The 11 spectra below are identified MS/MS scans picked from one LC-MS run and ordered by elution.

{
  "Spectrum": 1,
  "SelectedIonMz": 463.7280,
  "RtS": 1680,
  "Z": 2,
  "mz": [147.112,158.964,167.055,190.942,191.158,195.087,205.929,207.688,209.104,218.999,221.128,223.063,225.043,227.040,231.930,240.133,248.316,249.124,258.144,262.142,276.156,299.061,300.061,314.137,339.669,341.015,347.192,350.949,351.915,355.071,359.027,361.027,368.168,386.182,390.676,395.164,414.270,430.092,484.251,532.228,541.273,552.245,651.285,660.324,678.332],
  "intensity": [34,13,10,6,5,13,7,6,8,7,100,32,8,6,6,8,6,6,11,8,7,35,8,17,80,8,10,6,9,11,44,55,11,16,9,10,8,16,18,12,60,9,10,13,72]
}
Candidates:
1. TFHGHAEK (99%)
Calculated mass: 925.4406 Da; Stretches of unproven order: T1-F2
Fragment matches: y1 (147.112) | int(HG) (195.087) | int(HA) (209.104) | a2 (221.128) | b2 (249.124) | y2-H2O (258.144) | y2 (276.156) | y6++ (339.669) | y3 (347.192) | b3-H2O (368.168) | b3 (386.182) | b7++ (390.676) | int(GHAE) (395.164) | y4 (484.251) | y5 (541.273) | y6-H2O (660.324) | y6 (678.332)

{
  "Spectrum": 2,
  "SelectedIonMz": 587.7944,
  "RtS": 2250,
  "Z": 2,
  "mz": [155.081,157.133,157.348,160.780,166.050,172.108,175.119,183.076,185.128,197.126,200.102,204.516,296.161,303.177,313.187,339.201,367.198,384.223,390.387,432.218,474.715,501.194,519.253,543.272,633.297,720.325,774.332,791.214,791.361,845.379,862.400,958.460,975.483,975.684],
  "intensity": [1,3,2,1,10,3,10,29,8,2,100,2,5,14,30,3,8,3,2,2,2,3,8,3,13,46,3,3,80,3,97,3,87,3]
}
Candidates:
1. AQLAASNSEAGR (99%)
Calculated mass: 1173.5738 Da; Stretches of unproven order: A1-Q2, A10-G11
Fragment matches: int(LA-CO) (157.133) | a2 (172.108) | y1 (175.119) | b2-NH3 (183.076) | int(LA) (185.128) | b2 (200.102) | b3-NH3 (296.161) | y3 (303.177) | b3 (313.187) | b4-NH3 (367.198) | b4 (384.223) | y4 (432.218) | y5 (519.253) | y11-H2O++ (543.272) | y6 (633.297) | y7 (720.325) | y8-NH3 (774.332) | y8 (791.361) | y9-NH3 (845.379) | y9 (862.400) | y10-NH3 (958.460) | y10 (975.483)

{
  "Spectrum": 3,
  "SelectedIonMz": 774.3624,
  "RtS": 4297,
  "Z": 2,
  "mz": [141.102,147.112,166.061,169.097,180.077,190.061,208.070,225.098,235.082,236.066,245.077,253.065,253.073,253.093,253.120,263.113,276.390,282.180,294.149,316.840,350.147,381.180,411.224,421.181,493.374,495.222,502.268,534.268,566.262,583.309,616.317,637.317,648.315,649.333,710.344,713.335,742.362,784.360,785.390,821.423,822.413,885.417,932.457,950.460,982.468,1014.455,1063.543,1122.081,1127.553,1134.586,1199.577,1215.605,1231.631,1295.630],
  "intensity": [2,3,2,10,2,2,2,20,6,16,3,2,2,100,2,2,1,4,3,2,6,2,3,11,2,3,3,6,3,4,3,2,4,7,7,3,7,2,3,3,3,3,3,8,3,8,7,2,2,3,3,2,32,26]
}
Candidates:
1. DHPAIETAFANSM(ox)K (99%)
Calculated mass: 1546.7086 Da; Stretches of unproven order: D1-H2
Fragment matches: int(PA-CO) (141.102) | y1 (147.112) | int(PA) (169.097) | a2 (225.098) | b2-H2O (235.082) | b2 (253.093) | int(PAI) (282.180) | y2 (294.149) | b3 (350.147) | y3 (381.180) | int(PAIE) (411.224) | b4 (421.181) | y4 (495.222) | b5 (534.268) | y5 (566.262) | int(PAIETA) (583.309) | y12-CH4SO++ (616.317) | y12++ (648.315) | y6-CH4SO (649.333) | y6 (713.335) | precursor-CH4SO++ (742.362) | y7 (784.360) | y8 (885.417) | y9-CH4SO (950.460) | b9 (982.468) | y9 (1014.455) | y10-CH4SO (1063.543) | y10 (1127.553) | y11-CH4SO (1134.586) | y12-CH4SO (1231.631) | y12 (1295.630)

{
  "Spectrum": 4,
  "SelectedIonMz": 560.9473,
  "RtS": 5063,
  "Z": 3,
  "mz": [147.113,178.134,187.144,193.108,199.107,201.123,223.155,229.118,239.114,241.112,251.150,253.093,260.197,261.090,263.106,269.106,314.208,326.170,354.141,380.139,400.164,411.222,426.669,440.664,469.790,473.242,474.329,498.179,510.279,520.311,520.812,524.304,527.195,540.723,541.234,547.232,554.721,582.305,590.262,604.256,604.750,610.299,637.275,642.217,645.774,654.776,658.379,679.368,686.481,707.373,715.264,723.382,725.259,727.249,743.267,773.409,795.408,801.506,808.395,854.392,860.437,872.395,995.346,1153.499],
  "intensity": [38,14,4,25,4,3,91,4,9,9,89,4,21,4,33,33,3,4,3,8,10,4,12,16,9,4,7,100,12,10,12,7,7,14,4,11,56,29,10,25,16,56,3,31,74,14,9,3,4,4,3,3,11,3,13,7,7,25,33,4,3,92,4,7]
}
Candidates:
1. HMEEDTHDLVTLIK (99%)
Calculated mass: 1679.8189 Da; Stretches of unproven order: H1-M2
Fragment matches: y1 (147.113) | y3++ (187.144) | int(VT) (201.123) | int(DL) (229.118) | int(TH) (239.114) | a2 (241.112) | int(HD) (253.093) | y2 (260.197) | int(ME) (261.090) | b2 (269.106) | int(LVT) (314.208) | int(DTH) (354.141) | b3-H2O (380.139) | b7++ (440.664) | y8++ (469.790) | y4 (474.329) | b8++ (498.179) | y9++ (520.311) | y9++ M+1 (520.812) | b4 (527.195) | b9++ (554.721) | b10++ (604.256) | b5 (642.217) | b11-H2O++ (645.774) | b11++ (654.776) | y6 (686.481) | b6-H2O (725.259) | b6 (743.267) | y7 (801.506) | b8 (995.346)

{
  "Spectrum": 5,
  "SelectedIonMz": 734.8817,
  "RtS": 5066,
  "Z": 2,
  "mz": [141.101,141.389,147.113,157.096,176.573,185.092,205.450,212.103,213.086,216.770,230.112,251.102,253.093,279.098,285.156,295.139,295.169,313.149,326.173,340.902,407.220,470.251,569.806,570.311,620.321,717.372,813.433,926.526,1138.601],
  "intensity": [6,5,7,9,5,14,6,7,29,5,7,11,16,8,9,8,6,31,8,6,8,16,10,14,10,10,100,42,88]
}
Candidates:
1. AGTTPDLPFVHSAR (90%)
Calculated mass: 1467.7470 Da; Stretches of unproven order: A1-T3, P5-D6, P8-V10, H11-R14
Fragment matches: int(PD-CO) (185.092) | b3-H2O (212.103) | int(PD) (213.086) | b3 (230.112) | b4-H2O (313.149) | int(PDL) (326.173) | y7++ (407.220) | y4 (470.251) | y10++ (569.806) | y11++ (620.321) | y7 (813.433) | y8 (926.526) | y10 (1138.601)

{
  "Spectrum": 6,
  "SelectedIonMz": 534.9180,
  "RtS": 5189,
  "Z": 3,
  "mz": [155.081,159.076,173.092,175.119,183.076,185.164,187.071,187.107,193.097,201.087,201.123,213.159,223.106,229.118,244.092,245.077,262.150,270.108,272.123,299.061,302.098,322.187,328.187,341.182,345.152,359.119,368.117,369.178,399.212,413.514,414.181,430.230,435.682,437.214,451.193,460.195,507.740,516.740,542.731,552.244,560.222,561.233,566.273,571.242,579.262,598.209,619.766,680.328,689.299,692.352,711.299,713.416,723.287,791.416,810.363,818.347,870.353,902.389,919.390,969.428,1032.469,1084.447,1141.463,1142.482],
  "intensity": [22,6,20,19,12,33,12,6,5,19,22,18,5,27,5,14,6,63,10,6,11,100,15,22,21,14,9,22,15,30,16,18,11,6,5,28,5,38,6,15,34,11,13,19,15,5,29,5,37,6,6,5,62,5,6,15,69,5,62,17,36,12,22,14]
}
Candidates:
1. GGEDLVLTEHDDFR (99%)
Calculated mass: 1601.7322 Da; Stretches of unproven order: G1-E3
Fragment matches: y1 (175.119) | b3 (244.092) | int(GED) (302.098) | y2 (322.187) | int(DLV) (328.187) | y5++ (345.152) | b4 (359.119) | int(HDD) (368.117) | y3 (437.214) | y7-H2O++ (451.193) | y7++ (460.195) | y8-H2O++ (507.740) | y8++ (516.740) | y4 (552.244) | y9++ (566.273) | y11++ (680.328) | y5 (689.299) | y6 (818.347) | y7 (919.390) | y8 (1032.469)

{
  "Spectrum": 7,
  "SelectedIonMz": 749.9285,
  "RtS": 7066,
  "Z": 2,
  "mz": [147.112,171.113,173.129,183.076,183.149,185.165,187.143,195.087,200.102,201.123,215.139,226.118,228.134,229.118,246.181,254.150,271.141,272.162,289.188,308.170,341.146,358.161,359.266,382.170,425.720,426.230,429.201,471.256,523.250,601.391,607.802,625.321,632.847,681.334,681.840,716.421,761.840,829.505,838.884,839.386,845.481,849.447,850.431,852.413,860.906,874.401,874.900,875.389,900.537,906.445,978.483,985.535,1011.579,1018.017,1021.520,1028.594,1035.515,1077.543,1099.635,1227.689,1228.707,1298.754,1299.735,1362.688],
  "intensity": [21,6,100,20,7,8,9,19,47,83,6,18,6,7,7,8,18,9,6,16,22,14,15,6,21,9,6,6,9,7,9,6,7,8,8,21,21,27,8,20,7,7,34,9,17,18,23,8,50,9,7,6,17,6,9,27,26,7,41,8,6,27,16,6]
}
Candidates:
1. TVAQAQALDELLVK (99%)
Calculated mass: 1497.8403 Da; Stretches of unproven order: T1-V2, E10-L11
Fragment matches: y1 (147.112) | int(VA) (171.113) | a2 (173.129) | int(AQ) (200.102) | b2 (201.123) | int(LD) (229.118) | y2 (246.181) | b3-H2O (254.150) | int(AQA) (271.141) | b3 (272.162) | int(LDE) (358.161) | y3 (359.266) | b5 (471.256) | y5 (601.391) | y6 (716.421) | y7 (829.505) | y8 (900.537) | y9-NH3 (1011.579) | y9 (1028.594) | y10 (1099.635) | y11 (1227.689)

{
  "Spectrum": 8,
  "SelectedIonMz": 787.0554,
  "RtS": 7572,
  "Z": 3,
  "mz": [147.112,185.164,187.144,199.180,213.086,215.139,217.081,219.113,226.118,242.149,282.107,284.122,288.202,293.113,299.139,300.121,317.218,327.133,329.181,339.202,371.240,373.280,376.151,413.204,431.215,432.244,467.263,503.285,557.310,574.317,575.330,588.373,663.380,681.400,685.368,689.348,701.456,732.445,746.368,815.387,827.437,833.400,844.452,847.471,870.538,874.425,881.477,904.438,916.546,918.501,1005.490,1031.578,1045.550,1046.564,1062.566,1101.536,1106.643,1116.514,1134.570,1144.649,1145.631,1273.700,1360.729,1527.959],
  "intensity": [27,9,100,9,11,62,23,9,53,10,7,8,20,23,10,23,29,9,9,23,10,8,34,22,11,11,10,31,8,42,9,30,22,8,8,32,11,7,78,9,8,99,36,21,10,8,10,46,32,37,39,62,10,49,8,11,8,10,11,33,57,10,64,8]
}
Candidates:
1. FAPQLGATLYYETASGDAADGLK (99%)
Calculated mass: 2358.1380 Da; Stretches of unproven order: F1-A2, P3-L5, G6-A7, T8-Y10, Y11-E12, G21-L22
Fragment matches: y1 (147.112) | b2 (219.113) | int(LGA) (242.149) | y3 (317.218) | int(PQL) (339.202) | y4 (432.244) | int(PQLGA) (467.263) | y5 (503.285) | b5 (557.310) | y6 (574.317) | b7 (685.368) | y7 (689.348) | y8 (746.368) | y9-H2O (815.387) | y9 (833.400) | b9-H2O (881.477) | y10 (904.438) | y11 (1005.490) | b10-NH3 (1045.550) | b10 (1062.566) | y12-H2O (1116.514)
Likely interfering peptide: TISEIDSQISQLIK, 2+, precursor 787.94. Ions: b2 (215.139) | y3 (373.280) | b4 (431.215) | y5 (588.373) | y6 (701.456) | y8 (916.546) | y9 (1031.578) | y11 (1273.700) | y12 (1360.729)

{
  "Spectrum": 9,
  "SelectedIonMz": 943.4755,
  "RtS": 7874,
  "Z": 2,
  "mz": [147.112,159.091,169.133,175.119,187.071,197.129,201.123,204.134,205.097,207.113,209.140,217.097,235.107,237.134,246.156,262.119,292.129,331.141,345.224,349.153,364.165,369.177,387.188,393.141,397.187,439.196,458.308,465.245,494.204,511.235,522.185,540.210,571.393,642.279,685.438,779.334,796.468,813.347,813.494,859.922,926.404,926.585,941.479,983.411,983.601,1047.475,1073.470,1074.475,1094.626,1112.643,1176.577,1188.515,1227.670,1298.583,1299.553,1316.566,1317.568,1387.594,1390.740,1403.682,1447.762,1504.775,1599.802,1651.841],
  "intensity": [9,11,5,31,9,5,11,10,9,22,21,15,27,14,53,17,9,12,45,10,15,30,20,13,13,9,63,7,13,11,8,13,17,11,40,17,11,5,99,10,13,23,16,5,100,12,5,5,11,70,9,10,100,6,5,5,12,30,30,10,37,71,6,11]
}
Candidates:
1. FSFGGYDEGIQNILVAR (99%)
Calculated mass: 1884.9370 Da; Stretches of unproven order: F1-S2
Fragment matches: y1 (175.119) | int(FG) (205.097) | a2 (207.113) | b2-H2O (217.097) | b2 (235.107) | y2 (246.156) | int(FGG) (262.119) | int(SFG) (292.129) | y3 (345.224) | int(SFGG) (349.153) | b3-H2O (364.165) | int(GGYD) (393.141) | b4 (439.196) | y4 (458.308) | y5 (571.393) | y6 (685.438) | y7-NH3 (796.468) | y7 (813.494) | y8 (926.585) | y9 (983.601) | y10-H2O (1094.626) | y10 (1112.643) | y11 (1227.670) | y12 (1390.740) | y13 (1447.762) | y14 (1504.775) | y15 (1651.841)
Likely interfering peptide: ADLSIAENFFHMC(cam)FGK, 2+, precursor 943.93. Ions: y1 (147.112) | b2 (187.071) | y2 (204.134) | b4 (387.188) | y4 (511.235) | y5 (642.279) | y6 (779.334) | y7 (926.404) | y8 (1073.470) | y11 (1387.594)

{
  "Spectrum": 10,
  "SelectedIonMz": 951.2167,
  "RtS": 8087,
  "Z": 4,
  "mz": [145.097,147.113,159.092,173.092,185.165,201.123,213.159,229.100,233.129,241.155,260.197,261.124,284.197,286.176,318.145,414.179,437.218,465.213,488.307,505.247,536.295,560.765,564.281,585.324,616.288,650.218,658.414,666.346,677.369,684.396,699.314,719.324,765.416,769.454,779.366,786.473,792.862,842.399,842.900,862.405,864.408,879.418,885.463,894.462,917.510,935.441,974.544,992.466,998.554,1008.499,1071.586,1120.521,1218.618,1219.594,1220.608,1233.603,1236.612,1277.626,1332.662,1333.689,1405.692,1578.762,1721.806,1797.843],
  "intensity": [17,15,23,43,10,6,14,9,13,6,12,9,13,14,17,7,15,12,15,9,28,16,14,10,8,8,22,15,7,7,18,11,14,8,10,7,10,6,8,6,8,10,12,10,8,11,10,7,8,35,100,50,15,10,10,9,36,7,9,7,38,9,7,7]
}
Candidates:
1. TALPMIQAAHDAGQPYGFVISDWNM(ox)PGMQGIDLLK (90%)
Calculated mass: 3800.8365 Da; Stretches of unproven order: T1-A2, P4-A12, P15-F18, V19-W23, G30-I31, D32-L33
Fragment matches: a2 (145.097) | y1 (147.113) | imm(W) (159.092) | b2 (173.092) | int(VI-CO) (185.165) | int(IS) (201.123) | int(VI) (213.159) | int(PM) (229.100) | int(PY-CO) (233.129) | y2 (260.197) | int(PY) (261.124) | b3 (286.176) | int(PYG) (318.145) | int(PGMQ) (414.179) | int(PYGF) (465.213) | y4 (488.307) | y10++ (536.295) | int(PYGFV) (564.281) | y6 (658.414) | int(PYGFVI) (677.369) | y7-NH3 (769.454) | y7 (786.473) | y8 (917.510) | b18++ (935.441) | y9 (974.544) | y10 (1071.586) | y11 (1218.618) | b12 (1220.608) | b13 (1277.626) | y12 (1332.662) | b14 (1405.692)

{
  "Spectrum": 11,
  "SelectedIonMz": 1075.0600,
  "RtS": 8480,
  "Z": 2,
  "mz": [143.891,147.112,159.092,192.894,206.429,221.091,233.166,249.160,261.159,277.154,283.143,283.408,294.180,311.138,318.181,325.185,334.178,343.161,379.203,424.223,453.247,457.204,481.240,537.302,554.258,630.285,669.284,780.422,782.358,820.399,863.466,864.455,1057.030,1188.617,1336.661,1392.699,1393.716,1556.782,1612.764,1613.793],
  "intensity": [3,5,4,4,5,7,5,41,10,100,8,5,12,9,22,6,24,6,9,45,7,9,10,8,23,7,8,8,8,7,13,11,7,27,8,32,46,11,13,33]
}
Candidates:
1. IYFLGYGFDPINNDLIFK (90%)
Calculated mass: 2148.0932 Da; Stretches of unproven order: I1-Y2, G5-Y6, G7-F8, D9-I11, N12-I16
Fragment matches: y1 (147.112) | int(GY) (221.091) | int(FL-CO) (233.166) | a2 (249.160) | int(FL) (261.159) | b2 (277.154) | int(YF-CO) (283.143) | y2 (294.180) | int(YF) (311.138) | int(FLG) (318.181) | int(PIN) (325.185) | int(LGY) (334.178) | int(NDL) (343.161) | b3 (424.223) | int(INND) (457.204) | int(YFLG) (481.240) | b4 (537.302) | int(PINND) (554.258) | y7 (863.466) | y10 (1188.617) | y12 (1392.699)

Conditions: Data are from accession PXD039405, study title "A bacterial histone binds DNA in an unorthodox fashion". Sample details: organism: Bdellovibrio bacteriovorus; material: cells; extract: whole cell extract; method: Q Exactive, HCD, 120 min gradient. Cleaved with trypsin. MS2 fragmentation method: HCD.